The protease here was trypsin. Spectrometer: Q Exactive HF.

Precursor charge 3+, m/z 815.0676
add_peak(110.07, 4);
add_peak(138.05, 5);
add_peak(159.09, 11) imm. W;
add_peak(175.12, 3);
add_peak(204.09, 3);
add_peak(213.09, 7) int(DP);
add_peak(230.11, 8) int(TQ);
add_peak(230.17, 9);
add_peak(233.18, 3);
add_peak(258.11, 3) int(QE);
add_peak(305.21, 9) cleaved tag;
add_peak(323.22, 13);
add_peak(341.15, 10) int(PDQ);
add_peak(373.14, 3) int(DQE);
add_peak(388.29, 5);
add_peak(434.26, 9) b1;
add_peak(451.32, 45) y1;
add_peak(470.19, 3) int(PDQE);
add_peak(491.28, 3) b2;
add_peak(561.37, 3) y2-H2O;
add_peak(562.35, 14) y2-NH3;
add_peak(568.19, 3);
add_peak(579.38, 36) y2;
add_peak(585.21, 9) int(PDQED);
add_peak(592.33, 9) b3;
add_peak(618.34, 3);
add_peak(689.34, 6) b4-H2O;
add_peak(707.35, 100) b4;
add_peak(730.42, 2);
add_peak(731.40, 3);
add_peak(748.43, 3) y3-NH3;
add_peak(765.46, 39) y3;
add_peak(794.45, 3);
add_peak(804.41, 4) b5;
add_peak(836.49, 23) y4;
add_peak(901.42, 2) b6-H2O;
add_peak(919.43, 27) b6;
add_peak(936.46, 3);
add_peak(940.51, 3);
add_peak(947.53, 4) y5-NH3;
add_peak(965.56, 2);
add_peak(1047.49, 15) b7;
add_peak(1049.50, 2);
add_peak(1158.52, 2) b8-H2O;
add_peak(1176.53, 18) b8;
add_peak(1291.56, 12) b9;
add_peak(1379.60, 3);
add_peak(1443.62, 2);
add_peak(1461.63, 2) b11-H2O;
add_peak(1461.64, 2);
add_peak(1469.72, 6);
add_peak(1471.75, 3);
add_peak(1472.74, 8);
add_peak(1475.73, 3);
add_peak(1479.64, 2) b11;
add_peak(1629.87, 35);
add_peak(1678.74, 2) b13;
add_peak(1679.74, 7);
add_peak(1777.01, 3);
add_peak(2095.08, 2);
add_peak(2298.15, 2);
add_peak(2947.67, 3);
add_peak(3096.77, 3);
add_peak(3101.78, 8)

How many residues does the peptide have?
Residue count: 16.

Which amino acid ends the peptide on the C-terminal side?
Lysine, K.

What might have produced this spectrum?
(tmtpro)-EGTDPDQEDSTQAWQK(tmtpro)
Confidence: 99%

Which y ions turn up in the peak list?
y1, y2, y3 and y4.

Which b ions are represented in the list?
b1, b2, b3, b4, b5, b6, b7, b8, b9, b11 and b13.

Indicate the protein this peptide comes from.
Capping protein, Arp2/3 and myosin-I linker protein 3 (Carmil3, Q5XHY1), residues 1174 to 1189.

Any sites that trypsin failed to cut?
Missed cleavages: none.